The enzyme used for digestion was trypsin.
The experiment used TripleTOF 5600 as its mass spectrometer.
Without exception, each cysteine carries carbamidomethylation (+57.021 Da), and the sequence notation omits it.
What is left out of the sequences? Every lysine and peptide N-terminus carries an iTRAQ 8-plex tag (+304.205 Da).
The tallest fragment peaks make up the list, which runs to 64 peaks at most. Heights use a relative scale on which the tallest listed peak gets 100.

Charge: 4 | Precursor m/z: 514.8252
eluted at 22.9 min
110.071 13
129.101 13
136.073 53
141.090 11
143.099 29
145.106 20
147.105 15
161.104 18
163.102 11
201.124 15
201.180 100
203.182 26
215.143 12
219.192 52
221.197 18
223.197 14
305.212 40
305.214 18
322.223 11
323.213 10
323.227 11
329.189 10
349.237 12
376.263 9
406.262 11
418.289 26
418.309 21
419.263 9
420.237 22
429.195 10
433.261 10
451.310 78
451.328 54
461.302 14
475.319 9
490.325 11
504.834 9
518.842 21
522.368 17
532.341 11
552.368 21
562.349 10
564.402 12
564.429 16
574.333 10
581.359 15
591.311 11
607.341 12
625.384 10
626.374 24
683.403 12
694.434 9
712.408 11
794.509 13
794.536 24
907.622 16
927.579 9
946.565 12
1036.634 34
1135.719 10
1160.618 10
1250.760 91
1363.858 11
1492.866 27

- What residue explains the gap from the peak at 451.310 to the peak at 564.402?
  That is a gap of 113.092, so it matches leucine or isoleucine (L/I) (residue mass 113.084).

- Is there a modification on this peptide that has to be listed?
  No reportable modification.

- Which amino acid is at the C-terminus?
  Lysine, written K.

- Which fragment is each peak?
  451.310 -> y1 +K, 564.402 -> y2 +L, 794.536 -> b2 +GK, 907.622 -> b3 +L, 518.842 -> b4^2+ +E, 1135.719 -> b5 +V, 1250.760 -> b6 +D, 1363.858 -> b7 +I, 1492.866 -> b8 +E, 305.214 -> cleaved tag

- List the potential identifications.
  GKLEVDIELK - almost certain

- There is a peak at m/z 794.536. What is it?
  What appears at m/z 794.536 is b2, namely the first 2 residues (GK), charge 1+.